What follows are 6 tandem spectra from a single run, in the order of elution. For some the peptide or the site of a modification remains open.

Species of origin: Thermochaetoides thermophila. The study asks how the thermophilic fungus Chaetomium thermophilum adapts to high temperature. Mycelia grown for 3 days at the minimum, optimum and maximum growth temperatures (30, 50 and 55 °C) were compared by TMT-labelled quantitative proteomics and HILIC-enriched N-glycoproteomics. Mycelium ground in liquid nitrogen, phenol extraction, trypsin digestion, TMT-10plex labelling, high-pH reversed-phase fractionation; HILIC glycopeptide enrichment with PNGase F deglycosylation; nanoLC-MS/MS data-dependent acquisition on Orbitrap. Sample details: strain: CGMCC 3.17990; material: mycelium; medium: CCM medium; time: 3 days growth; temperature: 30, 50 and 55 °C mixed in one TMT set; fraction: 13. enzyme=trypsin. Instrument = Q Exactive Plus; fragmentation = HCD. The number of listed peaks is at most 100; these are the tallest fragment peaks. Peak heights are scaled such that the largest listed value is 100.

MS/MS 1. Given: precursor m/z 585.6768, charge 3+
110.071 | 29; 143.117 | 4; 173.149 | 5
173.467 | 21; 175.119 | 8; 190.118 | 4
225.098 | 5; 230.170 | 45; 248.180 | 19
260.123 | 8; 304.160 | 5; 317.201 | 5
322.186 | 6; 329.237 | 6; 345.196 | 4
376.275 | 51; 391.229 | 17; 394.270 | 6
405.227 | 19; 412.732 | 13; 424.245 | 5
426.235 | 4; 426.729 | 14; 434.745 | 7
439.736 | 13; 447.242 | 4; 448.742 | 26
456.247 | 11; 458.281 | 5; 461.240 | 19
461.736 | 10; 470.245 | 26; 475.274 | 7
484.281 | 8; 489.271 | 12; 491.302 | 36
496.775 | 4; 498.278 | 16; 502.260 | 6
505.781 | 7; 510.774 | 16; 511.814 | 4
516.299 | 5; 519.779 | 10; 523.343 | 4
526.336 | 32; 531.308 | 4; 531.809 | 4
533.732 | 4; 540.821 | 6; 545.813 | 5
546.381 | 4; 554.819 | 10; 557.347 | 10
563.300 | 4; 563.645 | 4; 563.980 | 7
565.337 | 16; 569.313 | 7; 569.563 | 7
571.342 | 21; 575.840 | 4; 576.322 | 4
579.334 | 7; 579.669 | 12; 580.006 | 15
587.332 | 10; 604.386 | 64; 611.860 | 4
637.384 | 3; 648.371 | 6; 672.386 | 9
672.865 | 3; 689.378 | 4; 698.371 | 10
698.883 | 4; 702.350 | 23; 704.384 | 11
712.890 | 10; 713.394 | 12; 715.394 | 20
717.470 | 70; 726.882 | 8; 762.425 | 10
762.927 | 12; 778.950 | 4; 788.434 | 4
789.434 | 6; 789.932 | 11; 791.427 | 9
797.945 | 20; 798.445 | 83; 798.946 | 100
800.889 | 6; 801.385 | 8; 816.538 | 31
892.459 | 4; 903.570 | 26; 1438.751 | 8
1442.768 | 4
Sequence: [+229.1629]-VEEDGK[+229.1629]NFK[+229.1629] as its M+2 isotope (0.90)
Explained intensity: 19%
Protein's organism: Chaetomium thermophilum
Neutral mass: 1754.009 Da (M+2 peak)
Peak annotations:
  230.170 tag ion
  329.237 b1
  376.275 y1
  458.281 b2
  523.343 y2
  526.336 y5++
  569.313 b3-H2O
  579.334 precursor-NH3+++
  579.669 precursor-NH3+++ 13C
  580.006 precursor-NH3+++ 13C2
  637.384 y3
  648.371 y7++
  689.378 b8++
  702.350 b4
  704.384 y8-NH3++
  712.890 y8++
  713.394 y8++ 13C

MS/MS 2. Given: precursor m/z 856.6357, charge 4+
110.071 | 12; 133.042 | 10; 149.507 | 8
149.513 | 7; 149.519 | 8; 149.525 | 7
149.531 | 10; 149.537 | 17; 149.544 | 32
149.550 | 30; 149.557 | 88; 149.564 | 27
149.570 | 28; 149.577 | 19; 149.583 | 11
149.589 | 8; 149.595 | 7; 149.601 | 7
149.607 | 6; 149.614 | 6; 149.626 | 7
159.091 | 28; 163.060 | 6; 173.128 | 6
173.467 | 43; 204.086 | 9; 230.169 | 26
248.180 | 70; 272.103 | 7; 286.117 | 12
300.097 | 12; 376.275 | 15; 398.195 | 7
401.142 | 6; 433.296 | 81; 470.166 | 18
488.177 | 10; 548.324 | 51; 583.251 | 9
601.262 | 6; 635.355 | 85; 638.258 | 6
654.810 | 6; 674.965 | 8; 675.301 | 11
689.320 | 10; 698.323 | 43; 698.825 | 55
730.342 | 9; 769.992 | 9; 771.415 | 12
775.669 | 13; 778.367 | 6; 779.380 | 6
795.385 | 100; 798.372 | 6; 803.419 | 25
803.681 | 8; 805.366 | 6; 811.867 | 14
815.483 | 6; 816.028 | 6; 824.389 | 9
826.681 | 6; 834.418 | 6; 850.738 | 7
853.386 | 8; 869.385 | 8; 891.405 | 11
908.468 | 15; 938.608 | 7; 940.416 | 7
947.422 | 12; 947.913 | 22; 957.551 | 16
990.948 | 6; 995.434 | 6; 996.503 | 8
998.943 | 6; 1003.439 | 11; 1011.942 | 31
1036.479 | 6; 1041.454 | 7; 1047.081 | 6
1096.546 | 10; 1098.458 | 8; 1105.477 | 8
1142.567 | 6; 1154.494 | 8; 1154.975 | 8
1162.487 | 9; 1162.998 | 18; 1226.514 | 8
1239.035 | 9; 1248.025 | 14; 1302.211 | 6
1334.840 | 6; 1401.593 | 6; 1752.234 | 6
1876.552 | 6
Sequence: [+229.1629]-WTHTVSGSTNC[+57.0215]YTGN[+0.9840]EWDTSIC[+57.0215]SDGK[+229.1629] as its M+1 isotope (0.70); [+229.1629]-WTHTVSGSTN[+0.9840]C[+57.0215]YTGNEWDTSIC[+57.0215]SDGK[+229.1629] as its M+1 isotope (0.15); [+229.1629]-WTHTVSGSTNC[+57.0215]YTGNEWDTSIC[+57.0215]SDGK[+229.1629] as its M+2 isotope (0.05)
Either deamidation, or the instrument picked a heavier isotope.
Protein's organism: Chaetomium thermophilum
Neutral mass: 3422.514 Da (M+1 peak)
Peak annotations (best match):
  110.071 immonium H
  133.042 immonium C(cam)
  159.091 immonium W
  230.169 tag ion
  376.275 y1
  398.195 y5++
  433.296 y2
  488.177 GN[+0.9840]EW internal
  548.324 y3
  635.355 y4
  795.385 y5
  891.405 b14++
  908.468 y6
  1096.546 y8

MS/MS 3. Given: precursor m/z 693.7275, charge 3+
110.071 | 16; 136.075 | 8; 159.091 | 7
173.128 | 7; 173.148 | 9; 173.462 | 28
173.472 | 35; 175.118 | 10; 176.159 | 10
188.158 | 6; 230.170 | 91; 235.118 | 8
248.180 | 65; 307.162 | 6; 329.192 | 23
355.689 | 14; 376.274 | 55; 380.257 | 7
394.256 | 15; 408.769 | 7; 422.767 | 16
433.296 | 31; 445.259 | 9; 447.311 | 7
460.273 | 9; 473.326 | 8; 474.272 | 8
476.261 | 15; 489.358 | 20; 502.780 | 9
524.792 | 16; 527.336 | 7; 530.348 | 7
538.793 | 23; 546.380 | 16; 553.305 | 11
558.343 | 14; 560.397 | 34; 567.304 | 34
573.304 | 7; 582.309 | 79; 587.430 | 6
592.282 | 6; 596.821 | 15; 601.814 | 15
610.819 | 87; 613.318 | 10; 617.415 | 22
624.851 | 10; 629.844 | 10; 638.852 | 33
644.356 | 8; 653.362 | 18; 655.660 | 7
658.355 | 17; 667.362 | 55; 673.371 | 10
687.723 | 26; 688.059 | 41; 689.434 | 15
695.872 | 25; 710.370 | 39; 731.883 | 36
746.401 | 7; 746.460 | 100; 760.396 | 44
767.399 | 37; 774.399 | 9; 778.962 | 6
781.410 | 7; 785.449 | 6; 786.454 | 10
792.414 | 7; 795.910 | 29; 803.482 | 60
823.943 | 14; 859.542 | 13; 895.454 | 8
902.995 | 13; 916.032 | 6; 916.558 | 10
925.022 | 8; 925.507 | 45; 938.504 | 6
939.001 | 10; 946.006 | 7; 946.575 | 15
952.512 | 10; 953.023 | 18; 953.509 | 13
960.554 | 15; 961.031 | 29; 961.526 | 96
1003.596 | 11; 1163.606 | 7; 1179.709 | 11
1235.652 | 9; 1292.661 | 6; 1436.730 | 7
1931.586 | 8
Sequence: [+229.1629]-K[+229.1629]AEC[+57.0215]ESIGE[+57.0215]AIK[+229.1629] (0.45); [+229.1629]-K[+229.1629]AEC[+57.0215]E[+57.0215]SIGEAIK[+229.1629] (0.15); [+229.1629]-K[+229.1629]AE[+57.0215]C[+57.0215]ESIGEAIK[+229.1629] (0.10)
The fragments leave the site open.
Neutral mass: 2078.161 Da
Peak annotations (best match):
  230.170 tag ion
  376.274 y1
  394.256 b3++
  474.272 b4++
  489.358 y2
  538.793 b5++
  560.397 y3
  573.304 b6-H2O++
  582.309 b6++
  587.430 b1
  629.844 b7-H2O++
  638.852 b7++
  658.355 b8-H2O++
  667.362 b8++
  687.723 precursor-H2O+++
  688.059 precursor-NH3+++
  746.460 y4
  760.396 b9++
  786.454 y5-NH3
  795.910 b10++
  803.482 y5
  916.558 y6
  1003.596 y7
  1163.606 b6
  1292.661 y9

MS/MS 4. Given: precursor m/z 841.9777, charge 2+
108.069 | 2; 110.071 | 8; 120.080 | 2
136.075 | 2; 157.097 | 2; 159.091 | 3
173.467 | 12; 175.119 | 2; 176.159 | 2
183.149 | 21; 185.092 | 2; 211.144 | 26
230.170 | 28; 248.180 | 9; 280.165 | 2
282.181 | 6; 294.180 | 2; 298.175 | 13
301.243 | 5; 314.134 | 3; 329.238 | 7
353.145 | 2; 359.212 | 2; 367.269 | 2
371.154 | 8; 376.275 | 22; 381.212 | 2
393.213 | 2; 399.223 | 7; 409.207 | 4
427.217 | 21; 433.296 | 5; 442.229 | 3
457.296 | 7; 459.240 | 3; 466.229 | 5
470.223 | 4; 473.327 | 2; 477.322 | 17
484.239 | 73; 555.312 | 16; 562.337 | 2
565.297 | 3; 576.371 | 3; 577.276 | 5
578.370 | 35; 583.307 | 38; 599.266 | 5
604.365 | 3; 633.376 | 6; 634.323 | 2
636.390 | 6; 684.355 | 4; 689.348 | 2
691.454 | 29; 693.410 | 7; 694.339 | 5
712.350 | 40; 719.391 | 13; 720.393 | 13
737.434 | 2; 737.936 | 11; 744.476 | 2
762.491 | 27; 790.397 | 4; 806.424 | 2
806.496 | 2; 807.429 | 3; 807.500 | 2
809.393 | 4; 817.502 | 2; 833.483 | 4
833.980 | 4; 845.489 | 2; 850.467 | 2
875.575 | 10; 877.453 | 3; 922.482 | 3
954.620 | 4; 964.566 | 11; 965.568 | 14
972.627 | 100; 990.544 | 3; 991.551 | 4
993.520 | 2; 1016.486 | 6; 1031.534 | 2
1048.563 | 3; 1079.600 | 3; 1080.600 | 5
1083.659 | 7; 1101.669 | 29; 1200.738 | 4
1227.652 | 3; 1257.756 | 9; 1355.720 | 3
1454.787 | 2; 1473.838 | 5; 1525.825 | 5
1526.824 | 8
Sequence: [+229.1629]-VQFN[+0.9840]SALGPYK[+229.1629] (0.90)
Explained intensity: 15%
Protein's organism: Chaetomium thermophilum
Neutral mass: 1681.941 Da
Peak annotations:
  120.080 immonium F
  136.075 immonium Y
  230.170 tag ion
  301.243 a1
  329.238 b1
  376.275 y1
  457.296 b2
  576.371 a3
  604.365 b3
  636.390 y3
  693.410 y4
  719.391 b4
  806.424 b5
  806.496 y5
  877.453 b6
  964.566 y7
  990.544 b7
  991.551 b7 13C
  1079.600 y8

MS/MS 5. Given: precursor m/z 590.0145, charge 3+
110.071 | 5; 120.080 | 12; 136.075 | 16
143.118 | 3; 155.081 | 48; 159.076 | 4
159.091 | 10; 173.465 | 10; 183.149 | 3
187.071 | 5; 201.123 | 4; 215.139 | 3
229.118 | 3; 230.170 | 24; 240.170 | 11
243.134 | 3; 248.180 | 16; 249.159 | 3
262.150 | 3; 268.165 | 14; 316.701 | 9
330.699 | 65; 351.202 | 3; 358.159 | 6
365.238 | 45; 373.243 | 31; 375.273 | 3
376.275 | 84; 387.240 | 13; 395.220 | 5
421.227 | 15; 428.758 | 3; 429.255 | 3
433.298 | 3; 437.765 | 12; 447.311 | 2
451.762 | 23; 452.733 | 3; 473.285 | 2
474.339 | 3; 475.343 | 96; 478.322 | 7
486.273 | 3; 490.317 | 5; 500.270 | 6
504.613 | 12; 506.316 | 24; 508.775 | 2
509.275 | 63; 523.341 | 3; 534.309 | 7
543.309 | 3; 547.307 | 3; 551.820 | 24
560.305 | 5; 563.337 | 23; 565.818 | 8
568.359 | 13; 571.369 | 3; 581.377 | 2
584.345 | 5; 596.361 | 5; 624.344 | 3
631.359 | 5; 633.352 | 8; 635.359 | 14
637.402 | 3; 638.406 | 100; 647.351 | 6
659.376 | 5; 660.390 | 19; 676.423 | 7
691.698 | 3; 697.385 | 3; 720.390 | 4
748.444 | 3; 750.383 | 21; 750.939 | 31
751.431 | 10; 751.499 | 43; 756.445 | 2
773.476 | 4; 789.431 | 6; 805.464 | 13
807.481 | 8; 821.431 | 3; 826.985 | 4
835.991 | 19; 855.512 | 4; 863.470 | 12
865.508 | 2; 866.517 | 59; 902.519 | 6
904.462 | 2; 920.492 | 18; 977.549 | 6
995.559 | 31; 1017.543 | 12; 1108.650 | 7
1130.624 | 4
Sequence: [+229.1629]-PGIYLEDLYVK[+229.1629] (0.99)
Explained intensity: 35%
Protein's organism: Chaetomium thermophilum
Neutral mass: 1767.022 Da
Peak annotations:
  136.075 immonium Y
  230.170 tag ion
  358.159 LED internal
  376.275 y1
  475.343 y2
  638.406 y3
  660.390 b4
  773.476 b5
  866.517 y5
  902.519 b6
  977.549 y6-H2O
  995.559 y6
  1017.543 b7
  1108.650 y7
  1130.624 b8

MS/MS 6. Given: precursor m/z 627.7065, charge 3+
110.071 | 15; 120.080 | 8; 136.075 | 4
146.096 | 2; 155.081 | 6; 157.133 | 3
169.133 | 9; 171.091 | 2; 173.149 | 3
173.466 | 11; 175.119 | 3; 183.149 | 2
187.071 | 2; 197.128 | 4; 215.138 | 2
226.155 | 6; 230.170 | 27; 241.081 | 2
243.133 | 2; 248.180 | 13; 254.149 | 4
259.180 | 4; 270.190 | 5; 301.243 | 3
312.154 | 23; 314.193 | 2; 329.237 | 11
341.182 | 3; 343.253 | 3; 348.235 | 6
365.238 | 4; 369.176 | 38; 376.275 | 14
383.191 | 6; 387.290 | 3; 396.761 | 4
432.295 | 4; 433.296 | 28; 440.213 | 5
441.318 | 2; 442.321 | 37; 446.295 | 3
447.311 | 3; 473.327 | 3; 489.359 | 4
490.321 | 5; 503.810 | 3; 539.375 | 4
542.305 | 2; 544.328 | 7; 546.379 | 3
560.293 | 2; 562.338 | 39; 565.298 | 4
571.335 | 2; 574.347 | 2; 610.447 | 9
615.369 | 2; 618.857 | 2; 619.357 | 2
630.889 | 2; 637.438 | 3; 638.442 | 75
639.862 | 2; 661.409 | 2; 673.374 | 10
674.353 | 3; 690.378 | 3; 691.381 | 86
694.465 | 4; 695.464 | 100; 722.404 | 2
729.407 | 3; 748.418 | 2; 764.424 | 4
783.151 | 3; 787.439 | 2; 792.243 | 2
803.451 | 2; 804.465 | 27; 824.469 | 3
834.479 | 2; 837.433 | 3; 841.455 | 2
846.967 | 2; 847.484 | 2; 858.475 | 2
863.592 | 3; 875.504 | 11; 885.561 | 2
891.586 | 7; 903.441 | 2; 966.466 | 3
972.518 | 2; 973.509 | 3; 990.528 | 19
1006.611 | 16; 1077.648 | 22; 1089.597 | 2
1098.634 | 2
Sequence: [+229.1629]-VLPVGPVDAIEE[+57.0215]K[+229.1629] (0.75)
Neutral mass: 1880.098 Da
Peak annotations:
  155.081 GP internal
  169.133 PV-CO internal
  187.071 DA internal
  197.128 PV internal
  215.138 IE-CO internal
  230.170 tag ion
  243.133 IE internal
  254.149 PVG internal
  301.243 a1
  312.154 PVD internal
  329.237 b1
  369.176 GPVD internal
  376.275 y1
  383.191 PVDA internal
  442.321 b2
  539.375 b3
  544.328 y2-H2O
  562.338 y2
  565.298 PVGPVD internal
  610.447 a4
  638.442 b4
  673.374 y3-H2O
  674.353 y3-NH3
  691.381 y3
  695.464 b5
  787.439 y4-NH3
  804.465 y4
  858.475 y5-NH3
  863.592 a7
  875.504 y5
  891.586 b7
  972.518 y6-H2O
  973.509 y6-NH3
  990.528 y6
  1006.611 b8
  1077.648 b9
  1089.597 y7